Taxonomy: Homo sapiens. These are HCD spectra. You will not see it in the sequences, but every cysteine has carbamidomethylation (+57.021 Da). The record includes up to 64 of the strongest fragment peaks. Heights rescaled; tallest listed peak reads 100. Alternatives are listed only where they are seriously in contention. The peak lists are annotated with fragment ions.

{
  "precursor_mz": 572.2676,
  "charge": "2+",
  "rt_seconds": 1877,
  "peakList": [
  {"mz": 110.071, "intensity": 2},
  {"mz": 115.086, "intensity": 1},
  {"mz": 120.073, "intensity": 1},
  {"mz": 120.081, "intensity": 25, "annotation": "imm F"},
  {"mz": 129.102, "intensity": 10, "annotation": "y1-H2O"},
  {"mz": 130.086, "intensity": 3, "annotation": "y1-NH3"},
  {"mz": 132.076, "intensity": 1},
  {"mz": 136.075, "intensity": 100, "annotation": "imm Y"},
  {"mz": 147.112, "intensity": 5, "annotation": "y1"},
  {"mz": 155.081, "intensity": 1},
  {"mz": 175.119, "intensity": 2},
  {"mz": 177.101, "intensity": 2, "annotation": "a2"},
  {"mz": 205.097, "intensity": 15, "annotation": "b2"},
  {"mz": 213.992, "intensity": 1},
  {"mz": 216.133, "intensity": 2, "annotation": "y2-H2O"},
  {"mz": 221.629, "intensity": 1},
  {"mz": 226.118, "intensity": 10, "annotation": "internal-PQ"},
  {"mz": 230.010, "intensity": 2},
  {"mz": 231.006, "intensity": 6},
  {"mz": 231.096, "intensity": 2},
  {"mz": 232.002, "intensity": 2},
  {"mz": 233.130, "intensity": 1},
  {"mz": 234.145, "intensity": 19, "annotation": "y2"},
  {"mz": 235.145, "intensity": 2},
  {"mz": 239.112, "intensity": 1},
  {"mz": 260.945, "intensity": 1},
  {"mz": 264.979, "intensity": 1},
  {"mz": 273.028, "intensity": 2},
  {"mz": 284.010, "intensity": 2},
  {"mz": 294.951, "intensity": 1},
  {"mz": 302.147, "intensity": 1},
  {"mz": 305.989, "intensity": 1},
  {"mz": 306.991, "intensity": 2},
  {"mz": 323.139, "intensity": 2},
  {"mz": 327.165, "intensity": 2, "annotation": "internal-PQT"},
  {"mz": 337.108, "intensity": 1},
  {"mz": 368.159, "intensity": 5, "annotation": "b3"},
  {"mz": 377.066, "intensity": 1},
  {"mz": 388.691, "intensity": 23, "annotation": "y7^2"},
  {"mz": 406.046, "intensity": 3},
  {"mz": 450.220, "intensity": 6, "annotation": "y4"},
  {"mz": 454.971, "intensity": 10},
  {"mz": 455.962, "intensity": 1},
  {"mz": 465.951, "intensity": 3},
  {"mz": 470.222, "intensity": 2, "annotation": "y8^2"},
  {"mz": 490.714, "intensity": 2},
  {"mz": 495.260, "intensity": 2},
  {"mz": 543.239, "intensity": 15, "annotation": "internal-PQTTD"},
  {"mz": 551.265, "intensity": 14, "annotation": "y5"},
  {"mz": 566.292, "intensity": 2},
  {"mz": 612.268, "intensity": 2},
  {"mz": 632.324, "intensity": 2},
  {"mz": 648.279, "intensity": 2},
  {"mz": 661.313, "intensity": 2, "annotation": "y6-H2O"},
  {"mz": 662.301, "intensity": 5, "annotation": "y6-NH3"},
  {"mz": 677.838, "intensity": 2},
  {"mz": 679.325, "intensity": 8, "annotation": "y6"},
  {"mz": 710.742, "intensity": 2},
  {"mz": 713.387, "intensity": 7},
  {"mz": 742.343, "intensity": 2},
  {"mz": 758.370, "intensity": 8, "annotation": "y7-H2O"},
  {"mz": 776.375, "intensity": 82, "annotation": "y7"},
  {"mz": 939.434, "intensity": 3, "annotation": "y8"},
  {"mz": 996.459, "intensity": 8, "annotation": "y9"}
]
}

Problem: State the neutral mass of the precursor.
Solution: 1142.521 Da, found by subtracting 1.00728 from the m/z and multiplying the difference by 2.

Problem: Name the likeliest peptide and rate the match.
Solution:
#1 FGYPQTTDSK - 0.99

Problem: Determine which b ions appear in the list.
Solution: b2 and b3.

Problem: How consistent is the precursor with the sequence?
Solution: From the calculated m/z, 572.2695, an error of -3.3 ppm follows.

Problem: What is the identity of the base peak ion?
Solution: Ion imm Y is the peak at m/z 136.075: the immonium ion of tyrosine.